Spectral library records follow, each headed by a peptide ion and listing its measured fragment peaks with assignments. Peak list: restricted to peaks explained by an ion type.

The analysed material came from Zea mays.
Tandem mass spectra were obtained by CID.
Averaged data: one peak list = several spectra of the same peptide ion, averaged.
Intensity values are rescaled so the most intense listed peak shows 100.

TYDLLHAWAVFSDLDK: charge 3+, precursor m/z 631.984
237.117 : 30 (a2)
380.138 : 14 (b3)
479.254 : 15 (int. DLLH)
490.243 : 8 (y4)
577.275 : 28 (y5)
644.809 : 26 (y11++)
701.352 : 14 (y12++)
724.340 : 55 (y6)
814.402 : 16 (b7)
815.405 : 100 (y14++)
823.406 : 30 (y7)
894.445 : 24 (y8)
896.939 : 26 (y15++)
1000.478 : 9 (b8)
1071.514 : 15 (b9)
1080.523 : 19 (y9)
1151.558 : 12 (y10)
1152.553 : 12 (y10 iso1)
Est. probability: 0.99

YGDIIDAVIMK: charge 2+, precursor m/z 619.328
278.148 : 8 (y2)
300.151 : 6 (int. IDA)
336.113 : 56 (b3)
391.231 : 16 (y3)
421.201 : 30 (a4)
449.196 : 16 (b4)
490.297 : 8 (y4)
534.282 : 7 (a5)
561.334 : 18 (y5)
562.278 : 6 (b5)
610.805 : 6 (parent-NH3++)
676.360 : 68 (y6)
677.303 : 4 (b6)
748.339 : 6 (b7)
789.442 : 100 (y7)
847.407 : 7 (b8)
902.526 : 31 (y8)
1017.552 : 27 (y9)
1074.572 : 45 (y10)
Est. probability: 0.99

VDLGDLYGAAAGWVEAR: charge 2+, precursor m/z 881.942
246.150 : 4 (y2)
357.185 : 6 (y3-H2O)
375.195 : 11 (y3)
385.200 : 6 (b4)
401.158 : 13 (int. DLGD)
474.259 : 16 (y4)
482.216 : 13 (b5-H2O)
500.229 : 30 (b5)
585.316 : 21 (a6)
595.300 : 10 (b6-H2O)
613.310 : 68 (b6)
660.337 : 10 (y5)
717.358 : 62 (y6)
758.359 : 13 (b7-H2O)
774.883 : 11 (y15++)
788.394 : 43 (y7)
815.376 : 7 (b8-H2O)
833.398 : 14 (b8)
859.429 : 60 (y8)
872.930 : 6 (parent-H2O++)
873.425 : 7 (parent-NH3++)
886.416 : 4 (b9-H2O)
887.427 : 4 (b9-H2O iso1)
904.429 : 19 (b9)
930.467 : 29 (y9)
975.466 : 18 (b10)
987.490 : 100 (y10)
1028.482 : 5 (b11-H2O)
1046.499 : 10 (b11)
1150.552 : 48 (y11)
1263.627 : 9 (y12)
Est. probability: 0.99

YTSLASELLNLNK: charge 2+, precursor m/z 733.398
237.118 : 22 (a2)
261.152 : 17 (y2)
334.131 : 47 (b3-H2O)
352.145 : 13 (b3)
357.208 : 30 (y3-NH3)
488.277 : 29 (y4)
584.339 : 18 (y5-NH3)
601.358 : 17 (y5)
697.411 : 13 (y6-NH3)
714.441 : 55 (y6)
843.484 : 18 (y7)
930.519 : 77 (y8)
1001.548 : 100 (y9)
1201.655 : 30 (y11)
Est. probability: 0.99

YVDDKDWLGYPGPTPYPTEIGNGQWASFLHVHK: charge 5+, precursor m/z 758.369
235.138 : 15 (a2)
310.132 : 10 (int. PTE-H2O)
328.144 : 16 (int. PTE)
450.228 : 22 (int. PGPTP)
520.291 : 32 (y4)
546.743 : 18 (b9++)
562.798 : 10 (y9++)
633.373 : 25 (y5)
640.986 : 52 (y17+++)
655.331 : 22 (y11++)
705.311 : 30 (b12++)
727.690 : 21 (y19+++)
731.857 : 16 (y13-H2O++)
740.866 : 69 (y13++)
780.440 : 20 (y6)
795.352 : 27 (b14-H2O++)
804.359 : 24 (b14++)
845.080 : 38 (y23+++)
861.931 : 16 (y15++)
862.422 : 33 (y15++ iso1)
867.472 : 49 (y7)
903.945 : 12 (y16-NH3++)
912.446 : 29 (y16++)
922.382 : 23 (b7)
938.508 : 41 (y8)
951.971 : 19 (y17-H2O++)
960.975 : 100 (y17++)
1035.470 : 33 (b8)
1082.513 : 17 (y19-NH3++)
1091.030 : 14 (y19++)
1091.530 : 28 (y19++ iso1)
1092.481 : 62 (b9)
1255.547 : 43 (b10)
Est. probability: 0.99

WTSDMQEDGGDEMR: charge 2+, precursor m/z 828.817
260.133 : 10 (a2)
288.131 : 18 (b2)
306.156 : 10 (y2)
357.148 : 8 (b3-H2O)
435.198 : 19 (y3)
462.159 : 9 (int. SDMQ)
490.183 : 30 (b4)
584.221 : 11 (y10++)
593.222 : 24 (a5)
603.212 : 12 (b5-H2O)
607.234 : 9 (y5)
621.227 : 29 (b5)
622.220 : 14 (b5 iso1)
664.263 : 37 (y6)
676.737 : 14 (y12-NH3++)
685.242 : 24 (y12++)
727.264 : 10 (y13-NH3++)
731.260 : 10 (b6-H2O)
732.255 : 16 (b6-NH3)
735.763 : 5 (y13++)
749.282 : 27 (b6)
779.288 : 83 (y7)
819.802 : 63 (parent-H2O++)
820.294 : 100 (parent-NH3++)
850.336 : 7 (a7)
860.314 : 9 (b7-H2O)
861.290 : 8 (b7-NH3)
878.315 : 14 (b7)
879.323 : 15 (b7 iso1)
890.325 : 14 (y8-H2O)
891.317 : 6 (y8-NH3)
908.335 : 60 (y8)
976.311 : 11 (b8-NH3)
1036.384 : 29 (y9)
1037.404 : 12 (y9 iso1)
1167.420 : 23 (y10)
1282.450 : 19 (y11)
1369.481 : 28 (y12)
1470.532 : 8 (y13)
Est. probability: 0.99